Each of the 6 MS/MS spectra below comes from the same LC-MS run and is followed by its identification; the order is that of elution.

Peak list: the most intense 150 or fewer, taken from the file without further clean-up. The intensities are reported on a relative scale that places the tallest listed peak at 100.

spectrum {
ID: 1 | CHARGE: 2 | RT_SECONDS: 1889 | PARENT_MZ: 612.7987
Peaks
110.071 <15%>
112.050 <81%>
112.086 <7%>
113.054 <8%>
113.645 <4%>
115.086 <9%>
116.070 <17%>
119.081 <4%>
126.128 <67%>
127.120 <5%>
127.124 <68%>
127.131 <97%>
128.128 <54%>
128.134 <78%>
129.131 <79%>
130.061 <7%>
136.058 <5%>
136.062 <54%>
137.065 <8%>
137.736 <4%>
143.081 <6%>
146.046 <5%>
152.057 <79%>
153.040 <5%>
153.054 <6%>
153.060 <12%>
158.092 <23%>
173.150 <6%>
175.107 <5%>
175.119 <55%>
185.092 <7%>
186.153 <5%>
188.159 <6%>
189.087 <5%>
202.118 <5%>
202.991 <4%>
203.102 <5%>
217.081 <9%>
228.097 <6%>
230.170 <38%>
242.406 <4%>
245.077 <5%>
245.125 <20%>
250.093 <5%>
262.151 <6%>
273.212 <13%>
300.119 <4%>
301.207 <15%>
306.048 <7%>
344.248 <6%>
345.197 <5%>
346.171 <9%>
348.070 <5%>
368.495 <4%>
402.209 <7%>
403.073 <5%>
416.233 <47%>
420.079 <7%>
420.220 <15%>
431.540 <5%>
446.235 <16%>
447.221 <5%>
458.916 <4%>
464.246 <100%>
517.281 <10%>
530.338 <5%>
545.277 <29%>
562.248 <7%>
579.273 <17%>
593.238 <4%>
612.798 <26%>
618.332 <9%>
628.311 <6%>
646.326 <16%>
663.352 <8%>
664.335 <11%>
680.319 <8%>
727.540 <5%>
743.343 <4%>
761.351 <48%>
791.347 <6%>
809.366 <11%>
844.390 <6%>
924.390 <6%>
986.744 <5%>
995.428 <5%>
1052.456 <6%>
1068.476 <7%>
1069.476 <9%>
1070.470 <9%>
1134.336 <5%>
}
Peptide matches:
1. [TMT6plex]-ADETN[Deamidated]TTSR (0.99)
Molecular formula: C45[13C]4H82N13[15N]O22; Monoisotopic mass: 1223.5833 Da; Matched intensity: 67%; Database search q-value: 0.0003; Observed mass: 1223.583 Da; Residues whose order the peaks leave open: none
Identified fragments:
* 112.086 = imm. R-NH3
* 126.128 = tag reporter
* 127.120 = tag reporter
* 127.124 = tag reporter
* 127.131 = tag reporter
* 128.128 = tag reporter
* 128.134 = tag reporter
* 129.131 = tag reporter
* 158.092 = y1-NH3
* 175.107 = TT-CO internal
* 175.119 = y1
* 185.092 = TT-H2O internal
* 189.087 = TS internal
* 203.102 = TT internal
* 217.081 = TN[Deamidated] internal
* 230.170 = tag ion
* 245.077 = DE internal
* 245.125 = y2-NH3
* 262.151 = y2
* 273.212 = a1
* 301.207 = b1
* 346.171 = y3-NH3
* 416.233 = b2
* 446.235 = y4-H2O
* 447.221 = y4-NH3
* 464.246 = y4
* 517.281 = a3
* 545.277 = b3
* 562.248 = y5-NH3
* 579.273 = y5
* 612.798 = parent++
* 618.332 = a4
* 628.311 = b4-H2O
* 646.326 = b4
* 680.319 = y6
* 743.343 = b5-H2O
* 761.351 = b5
* 791.347 = y7-H2O
* 809.366 = y7
* 844.390 = b6-H2O
* 924.390 = y8

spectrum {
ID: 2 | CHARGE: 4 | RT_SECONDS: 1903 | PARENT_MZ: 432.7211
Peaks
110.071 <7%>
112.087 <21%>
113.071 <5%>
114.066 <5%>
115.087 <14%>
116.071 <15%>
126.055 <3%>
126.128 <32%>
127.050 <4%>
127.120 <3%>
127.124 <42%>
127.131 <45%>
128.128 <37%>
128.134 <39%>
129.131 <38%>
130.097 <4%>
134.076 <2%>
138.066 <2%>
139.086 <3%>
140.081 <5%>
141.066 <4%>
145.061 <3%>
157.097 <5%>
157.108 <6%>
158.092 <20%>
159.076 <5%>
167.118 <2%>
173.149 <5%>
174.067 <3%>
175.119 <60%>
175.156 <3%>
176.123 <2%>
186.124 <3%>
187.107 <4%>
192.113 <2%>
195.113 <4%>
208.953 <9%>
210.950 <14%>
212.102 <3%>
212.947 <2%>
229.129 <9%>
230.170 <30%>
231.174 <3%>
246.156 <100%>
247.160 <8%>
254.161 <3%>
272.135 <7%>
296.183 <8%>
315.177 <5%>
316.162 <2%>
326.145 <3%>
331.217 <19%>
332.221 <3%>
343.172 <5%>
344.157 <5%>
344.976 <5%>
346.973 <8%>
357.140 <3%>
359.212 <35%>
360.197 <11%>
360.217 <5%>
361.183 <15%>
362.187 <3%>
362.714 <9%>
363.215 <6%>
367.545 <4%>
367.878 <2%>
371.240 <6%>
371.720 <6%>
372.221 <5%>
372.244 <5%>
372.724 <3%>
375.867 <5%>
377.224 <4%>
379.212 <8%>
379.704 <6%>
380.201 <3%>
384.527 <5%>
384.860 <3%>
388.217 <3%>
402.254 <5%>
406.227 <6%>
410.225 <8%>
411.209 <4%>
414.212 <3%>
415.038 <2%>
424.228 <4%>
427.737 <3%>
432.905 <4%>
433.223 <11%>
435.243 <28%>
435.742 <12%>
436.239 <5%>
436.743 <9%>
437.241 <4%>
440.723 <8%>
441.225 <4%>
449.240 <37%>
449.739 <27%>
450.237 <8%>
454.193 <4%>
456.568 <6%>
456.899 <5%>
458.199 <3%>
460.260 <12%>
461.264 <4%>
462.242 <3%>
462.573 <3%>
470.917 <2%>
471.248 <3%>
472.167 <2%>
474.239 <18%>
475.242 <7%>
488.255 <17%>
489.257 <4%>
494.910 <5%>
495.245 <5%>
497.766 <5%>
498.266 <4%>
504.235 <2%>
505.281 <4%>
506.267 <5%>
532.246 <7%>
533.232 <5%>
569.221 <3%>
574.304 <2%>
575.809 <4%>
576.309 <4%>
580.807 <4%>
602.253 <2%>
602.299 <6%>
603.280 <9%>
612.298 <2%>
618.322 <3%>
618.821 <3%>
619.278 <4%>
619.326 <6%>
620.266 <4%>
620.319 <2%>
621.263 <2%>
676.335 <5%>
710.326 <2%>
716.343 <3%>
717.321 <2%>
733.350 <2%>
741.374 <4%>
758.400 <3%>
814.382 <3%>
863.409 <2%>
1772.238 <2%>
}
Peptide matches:
1. [TMT6plex]-EENRRPPSGDN[Deamidated]AR (0.99)
Molecular formula: C66[13C]4H115N24[15N]O26; Monoisotopic mass: 1726.8550 Da; Matched intensity: 63%; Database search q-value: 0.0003; Observed mass: 1726.855 Da; Residues whose order the peaks leave open: R5-P6, G9-D10
Identified fragments:
* 112.087 = imm. R-NH3
* 126.128 = tag reporter
* 127.050 = SG-H2O internal
* 127.120 = tag reporter
* 127.124 = tag reporter
* 127.131 = tag reporter
* 128.128 = tag reporter
* 128.134 = tag reporter
* 129.131 = tag reporter
* 145.061 = SG internal
* 157.108 = y1-H2O
* 158.092 = y1-NH3
* 167.118 = PP-CO internal
* 175.119 = y1
* 176.123 = y1 13C
* 195.113 = PP internal
* 229.129 = y2-NH3
* 230.170 = tag ion
* 231.174 = tag ion 13C
* 246.156 = y2
* 247.160 = y2 13C
* 254.161 = RP internal
* 331.217 = a1
* 332.221 = a1 13C
* 343.172 = y3-H2O
* 344.157 = y3-NH3
* 357.140 = PSGD internal
* 359.212 = b1
* 360.217 = b1 13C
* 361.183 = y3
* 362.187 = y3 13C
* 379.704 = b4++
* 414.212 = y11+++
* 449.240 = b5-NH3++
* 449.739 = b5-NH3++ 13C
* 450.237 = b5-NH3++ 13C2
* 454.193 = PPSGD internal
* 456.568 = b10+++
* 456.899 = b10+++ 13C
* 458.199 = y4-H2O
* 460.260 = a2
* 461.264 = a2 13C
* 472.167 = PSGDN[Deamidated] internal
* 488.255 = b2
* 489.257 = b2 13C
* 494.910 = b11+++
* 495.245 = b11+++ 13C
* 497.766 = b6-NH3++
* 498.266 = b6-NH3++ 13C
* 533.232 = y5
* 569.221 = PPSGDN[Deamidated] internal
* 574.304 = a3
* 602.253 = y6-H2O
* 602.299 = b3
* 612.298 = y11-NH3++
* 618.322 = b9-NH3++
* 618.821 = b9-NH3++ 13C
* 620.266 = y6
* 717.321 = y7
* 733.350 = b11-NH3++
* 741.374 = b4-NH3
* 758.400 = b4

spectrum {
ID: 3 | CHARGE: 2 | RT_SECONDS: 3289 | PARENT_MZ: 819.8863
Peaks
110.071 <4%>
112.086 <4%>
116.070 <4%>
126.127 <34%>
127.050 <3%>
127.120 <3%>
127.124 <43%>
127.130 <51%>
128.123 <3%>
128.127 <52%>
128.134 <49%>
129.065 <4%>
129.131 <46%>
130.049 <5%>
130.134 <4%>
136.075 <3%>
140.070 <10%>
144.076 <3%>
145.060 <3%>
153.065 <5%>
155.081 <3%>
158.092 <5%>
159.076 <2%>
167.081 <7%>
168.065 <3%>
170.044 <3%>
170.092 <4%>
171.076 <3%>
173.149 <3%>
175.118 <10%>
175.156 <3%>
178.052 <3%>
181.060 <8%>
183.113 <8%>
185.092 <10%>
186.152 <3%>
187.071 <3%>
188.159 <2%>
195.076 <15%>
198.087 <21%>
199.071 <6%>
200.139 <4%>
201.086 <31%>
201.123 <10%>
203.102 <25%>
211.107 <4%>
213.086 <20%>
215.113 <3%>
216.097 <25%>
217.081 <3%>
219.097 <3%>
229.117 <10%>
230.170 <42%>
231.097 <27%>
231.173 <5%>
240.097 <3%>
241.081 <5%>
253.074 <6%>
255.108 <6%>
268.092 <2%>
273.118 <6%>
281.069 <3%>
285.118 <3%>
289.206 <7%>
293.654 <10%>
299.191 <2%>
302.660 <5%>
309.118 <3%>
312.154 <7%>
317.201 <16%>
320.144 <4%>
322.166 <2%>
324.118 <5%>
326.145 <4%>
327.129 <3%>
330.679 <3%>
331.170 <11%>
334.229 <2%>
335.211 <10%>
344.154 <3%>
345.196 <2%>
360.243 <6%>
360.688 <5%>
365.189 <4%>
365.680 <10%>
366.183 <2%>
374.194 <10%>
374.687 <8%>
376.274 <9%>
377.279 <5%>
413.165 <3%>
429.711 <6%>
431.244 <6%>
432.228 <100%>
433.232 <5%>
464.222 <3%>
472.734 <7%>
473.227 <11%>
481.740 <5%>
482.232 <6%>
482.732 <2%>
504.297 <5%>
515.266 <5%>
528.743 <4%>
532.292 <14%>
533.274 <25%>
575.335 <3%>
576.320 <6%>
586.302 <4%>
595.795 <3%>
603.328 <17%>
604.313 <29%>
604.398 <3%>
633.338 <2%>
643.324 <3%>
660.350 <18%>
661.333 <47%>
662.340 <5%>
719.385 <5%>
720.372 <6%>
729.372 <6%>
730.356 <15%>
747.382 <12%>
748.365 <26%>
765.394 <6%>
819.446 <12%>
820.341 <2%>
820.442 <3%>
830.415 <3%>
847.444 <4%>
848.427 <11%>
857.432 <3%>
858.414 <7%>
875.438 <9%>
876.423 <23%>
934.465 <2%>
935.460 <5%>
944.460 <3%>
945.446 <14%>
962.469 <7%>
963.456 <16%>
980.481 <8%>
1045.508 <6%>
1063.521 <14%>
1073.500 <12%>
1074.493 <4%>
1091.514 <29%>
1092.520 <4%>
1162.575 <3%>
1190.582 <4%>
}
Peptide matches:
1. [TMT6plex]-SN[Deamidated]TAGSQSQVETEA (0.95)
Molecular formula: C62[13C]4H108N17[15N]O30; Monoisotopic mass: 1637.7583 Da; Matched intensity: 58%; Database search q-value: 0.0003; Observed mass: 1637.758 Da; Residues whose order the peaks leave open: E13-A14
Identified fragments:
* 126.127 = tag reporter
* 127.120 = tag reporter
* 127.124 = tag reporter
* 127.130 = tag reporter
* 128.123 = tag reporter
* 128.127 = tag reporter
* 128.134 = tag reporter
* 129.131 = tag reporter
* 130.134 = tag reporter
* 198.087 = AGS-H2O internal
* 201.086 = y2-H2O
* 216.097 = AGS internal
* 219.097 = y2
* 230.170 = tag ion
* 231.173 = tag ion 13C
* 255.108 = GSQ-H2O internal
* 273.118 = GSQ internal
* 289.206 = a1
* 317.201 = b1
* 320.144 = y3
* 326.145 = QSQ-H2O internal
* 344.154 = QSQ internal
* 432.228 = b2
* 433.232 = b2 13C
* 515.266 = b3-H2O
* 533.274 = b3
* 576.320 = a4
* 586.302 = b4-H2O
* 604.313 = b4
* 633.338 = a5
* 643.324 = b5-H2O
* 661.333 = b5
* 662.340 = b5 13C
* 720.372 = a6
* 730.356 = b6-H2O
* 748.365 = b6
* 848.427 = a7
* 858.414 = b7-H2O
* 876.423 = b7
* 935.460 = a8
* 945.446 = b8-H2O
* 963.456 = b8
* 1063.521 = a9
* 1073.500 = b9-H2O
* 1091.514 = b9
* 1092.520 = b9 13C
* 1190.582 = b10

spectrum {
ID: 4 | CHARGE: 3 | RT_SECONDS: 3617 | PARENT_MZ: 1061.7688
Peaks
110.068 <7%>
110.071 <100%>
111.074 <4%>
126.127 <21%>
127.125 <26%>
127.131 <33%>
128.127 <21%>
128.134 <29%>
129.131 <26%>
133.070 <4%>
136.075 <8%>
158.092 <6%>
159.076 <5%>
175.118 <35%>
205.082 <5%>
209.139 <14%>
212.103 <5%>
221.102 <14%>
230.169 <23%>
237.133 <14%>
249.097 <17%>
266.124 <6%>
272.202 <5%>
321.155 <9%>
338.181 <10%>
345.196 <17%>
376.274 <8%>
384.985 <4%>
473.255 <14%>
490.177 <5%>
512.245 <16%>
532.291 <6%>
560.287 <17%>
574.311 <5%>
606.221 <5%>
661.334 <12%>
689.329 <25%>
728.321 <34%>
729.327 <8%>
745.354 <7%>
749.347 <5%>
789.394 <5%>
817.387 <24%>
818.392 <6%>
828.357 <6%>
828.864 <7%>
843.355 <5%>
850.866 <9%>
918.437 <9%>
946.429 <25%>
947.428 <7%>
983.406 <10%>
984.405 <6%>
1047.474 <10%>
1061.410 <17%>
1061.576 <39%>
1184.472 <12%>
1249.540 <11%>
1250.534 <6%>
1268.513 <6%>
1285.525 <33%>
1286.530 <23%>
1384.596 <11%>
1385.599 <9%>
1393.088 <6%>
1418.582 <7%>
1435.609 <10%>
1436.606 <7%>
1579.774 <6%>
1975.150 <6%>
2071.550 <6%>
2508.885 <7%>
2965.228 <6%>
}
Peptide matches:
1. [TMT6plex]-DQSEQETSDADQHVTSNAS[Phospho]DSESSYR at M+1 (0.90)
2. [TMT6plex]-DQSEQETSDADQHVTS[Phospho]NASDSESSYR at M+1 (0.10)
Same sequence; the site is what is uncertain.
Molecular formula: C119[13C]4H190N36[15N]O60P; Monoisotopic mass: 3181.2796 Da; Matched intensity: 78%; Observed mass: 3182.285 Da (M+1 peak); Residues whose order the peaks leave open: S8-D9, A10-D11, Q12-H13, V14-D20, S21-E22
Identified fragments, assuming the first:
* 110.071 = imm. H
* 111.074 = imm. H 13C
* 126.127 = tag reporter
* 127.125 = tag reporter
* 127.131 = tag reporter
* 128.127 = tag reporter
* 128.134 = tag reporter
* 129.131 = tag reporter
* 136.075 = imm. Y
* 158.092 = y1-NH3
* 175.118 = y1
* 209.139 = HV-CO internal
* 230.169 = tag ion
* 237.133 = HV internal
* 266.124 = QH internal
* 321.155 = y2-NH3
* 338.181 = y2
* 345.196 = b1
* 473.255 = b2
* 512.245 = y4
* 532.291 = a3
* 560.287 = b3
* 661.334 = a4
* 689.329 = b4
* 728.321 = y6
* 729.327 = y6 13C
* 789.394 = a5
* 817.387 = b5
* 818.392 = b5 13C
* 850.866 = b13++
* 918.437 = a6
* 946.429 = b6
* 947.428 = b6 13C
* 983.406 = y9-H3PO4
* 984.405 = y9-H3PO4 13C
* 1047.474 = b7
* 1184.472 = y11-H3PO4
* 1249.540 = b9
* 1250.534 = b9 13C
* 1285.525 = y12-H3PO4
* 1286.530 = y12-H3PO4 13C
* 1384.596 = y13-H3PO4
* 1385.599 = y13-H3PO4 13C
* 1418.582 = b11-NH3
* 1435.609 = b11
* 1436.606 = b11 13C

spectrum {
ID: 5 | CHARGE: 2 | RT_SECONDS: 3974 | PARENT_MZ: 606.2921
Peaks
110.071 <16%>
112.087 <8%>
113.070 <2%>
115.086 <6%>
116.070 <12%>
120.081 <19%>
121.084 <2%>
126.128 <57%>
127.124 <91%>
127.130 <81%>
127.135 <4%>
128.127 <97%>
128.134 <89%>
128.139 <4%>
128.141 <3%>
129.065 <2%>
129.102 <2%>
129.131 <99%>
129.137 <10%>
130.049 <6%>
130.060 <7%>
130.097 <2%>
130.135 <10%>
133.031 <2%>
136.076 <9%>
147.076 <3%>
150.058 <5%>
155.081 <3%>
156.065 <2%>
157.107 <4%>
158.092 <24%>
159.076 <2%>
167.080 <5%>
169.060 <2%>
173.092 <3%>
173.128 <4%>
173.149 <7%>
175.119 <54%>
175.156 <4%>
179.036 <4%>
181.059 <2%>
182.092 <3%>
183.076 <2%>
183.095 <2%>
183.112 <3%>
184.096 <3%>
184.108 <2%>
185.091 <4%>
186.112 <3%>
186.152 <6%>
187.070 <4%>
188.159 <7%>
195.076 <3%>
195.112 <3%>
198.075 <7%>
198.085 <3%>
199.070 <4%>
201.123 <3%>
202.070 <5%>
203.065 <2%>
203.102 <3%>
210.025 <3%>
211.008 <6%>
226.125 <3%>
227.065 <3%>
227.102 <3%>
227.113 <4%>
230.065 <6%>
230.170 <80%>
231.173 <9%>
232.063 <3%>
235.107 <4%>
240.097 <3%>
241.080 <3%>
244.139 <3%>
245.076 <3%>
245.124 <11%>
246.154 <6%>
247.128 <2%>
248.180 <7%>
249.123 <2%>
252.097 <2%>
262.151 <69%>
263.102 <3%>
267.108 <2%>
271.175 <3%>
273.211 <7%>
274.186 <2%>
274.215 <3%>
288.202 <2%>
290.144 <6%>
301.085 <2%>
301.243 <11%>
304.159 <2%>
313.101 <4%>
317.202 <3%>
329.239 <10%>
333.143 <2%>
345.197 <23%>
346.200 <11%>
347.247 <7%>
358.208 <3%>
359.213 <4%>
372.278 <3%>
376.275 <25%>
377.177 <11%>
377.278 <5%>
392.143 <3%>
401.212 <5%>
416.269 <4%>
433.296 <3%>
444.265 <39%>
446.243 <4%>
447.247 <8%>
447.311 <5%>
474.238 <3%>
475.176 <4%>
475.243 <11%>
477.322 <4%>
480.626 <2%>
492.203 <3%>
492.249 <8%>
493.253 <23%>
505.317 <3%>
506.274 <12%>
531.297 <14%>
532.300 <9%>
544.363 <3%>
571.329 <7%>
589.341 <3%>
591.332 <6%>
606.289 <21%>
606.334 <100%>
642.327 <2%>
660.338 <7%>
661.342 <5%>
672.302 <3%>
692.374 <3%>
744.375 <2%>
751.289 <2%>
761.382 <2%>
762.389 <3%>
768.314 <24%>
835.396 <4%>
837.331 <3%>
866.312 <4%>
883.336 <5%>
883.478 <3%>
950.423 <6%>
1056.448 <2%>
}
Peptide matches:
1. [TMT6plex]-VN[Deamidated]FEDDSR (0.99)
Molecular formula: C48[13C]4H79N12[15N]O20; Monoisotopic mass: 1210.5669 Da; Matched intensity: 61%; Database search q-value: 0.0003; Observed mass: 1210.570 Da; Residues whose order the peaks leave open: none
Identified fragments:
* 112.087 = imm. R-NH3
* 120.081 = imm. F
* 121.084 = imm. F 13C
* 126.128 = tag reporter
* 127.124 = tag reporter
* 127.130 = tag reporter
* 127.135 = tag reporter
* 128.127 = tag reporter
* 128.134 = tag reporter
* 128.139 = tag reporter
* 128.141 = tag reporter
* 129.131 = tag reporter
* 129.137 = tag reporter
* 130.135 = tag reporter
* 157.107 = y1-H2O
* 158.092 = y1-NH3
* 175.119 = y1
* 230.170 = tag ion
* 231.173 = tag ion 13C
* 244.139 = y2-H2O
* 245.124 = y2-NH3
* 262.151 = y2
* 301.243 = a1
* 329.239 = b1
* 377.177 = y3
* 392.143 = N[Deamidated]FE internal
* 416.269 = a2
* 444.265 = b2
* 475.176 = y4-NH3
* 492.203 = y4
* 591.332 = b3
* 606.289 = parent++
* 751.289 = y6-NH3
* 768.314 = y6
* 835.396 = b5
* 866.312 = y7-NH3
* 883.336 = y7
* 950.423 = b6

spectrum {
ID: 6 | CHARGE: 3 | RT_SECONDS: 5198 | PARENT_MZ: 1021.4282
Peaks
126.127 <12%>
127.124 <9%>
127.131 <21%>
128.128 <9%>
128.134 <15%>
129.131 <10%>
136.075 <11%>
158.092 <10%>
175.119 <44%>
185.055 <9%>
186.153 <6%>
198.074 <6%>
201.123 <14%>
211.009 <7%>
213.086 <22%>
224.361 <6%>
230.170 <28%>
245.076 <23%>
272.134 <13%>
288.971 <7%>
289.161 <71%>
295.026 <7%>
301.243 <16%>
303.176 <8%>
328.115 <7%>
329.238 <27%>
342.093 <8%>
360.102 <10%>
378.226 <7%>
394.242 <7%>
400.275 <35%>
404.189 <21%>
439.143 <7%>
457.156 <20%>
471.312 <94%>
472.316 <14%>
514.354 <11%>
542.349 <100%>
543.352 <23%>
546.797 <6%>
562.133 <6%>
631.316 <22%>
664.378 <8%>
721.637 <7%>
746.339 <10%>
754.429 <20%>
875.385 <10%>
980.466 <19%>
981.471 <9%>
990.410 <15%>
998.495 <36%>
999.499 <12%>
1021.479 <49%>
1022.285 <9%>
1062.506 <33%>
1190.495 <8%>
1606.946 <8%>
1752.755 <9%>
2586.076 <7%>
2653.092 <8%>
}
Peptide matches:
1. [TMT6plex]-VAAAPDEDLDGDDEDDAEDEN[Deamidated]NIDNR (0.98)
Molecular formula: C118[13C]4H185N32[15N]O59; Monoisotopic mass: 3061.2595 Da; Matched intensity: 73%; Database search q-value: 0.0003; Observed mass: 3061.263 Da; Residues whose order the peaks leave open: P5-D6, E7-D8, L9-D16, A17-E18, N22-I23
Identified fragments:
* 126.127 = tag reporter
* 127.124 = tag reporter
* 127.131 = tag reporter
* 128.128 = tag reporter
* 128.134 = tag reporter
* 129.131 = tag reporter
* 158.092 = y1-NH3
* 175.119 = y1
* 213.086 = PD internal
* 230.170 = tag ion
* 245.076 = DE internal
* 272.134 = y2-NH3
* 289.161 = y2
* 301.243 = a1
* 329.238 = b1
* 342.093 = DED-H2O internal
* 360.102 = DED internal
* 400.275 = b2
* 404.189 = y3
* 457.156 = PDED internal
* 471.312 = b3
* 472.316 = b3 13C
* 514.354 = a4
* 542.349 = b4
* 543.352 = b4 13C
* 631.316 = y5
* 746.339 = y6
* 754.429 = b6
* 875.385 = y7
* 990.410 = y8
* 998.495 = b8
* 999.499 = b8 13C
* 1190.495 = y10

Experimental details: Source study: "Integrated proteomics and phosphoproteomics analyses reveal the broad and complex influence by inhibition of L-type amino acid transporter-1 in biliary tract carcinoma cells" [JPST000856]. The biological source of the sample is Homo sapiens. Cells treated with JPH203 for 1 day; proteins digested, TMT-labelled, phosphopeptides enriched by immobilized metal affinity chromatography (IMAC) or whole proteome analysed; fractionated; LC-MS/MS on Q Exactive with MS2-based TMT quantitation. The proteins had been digested by trypsin. Instrument of acquisition: Q Exactive.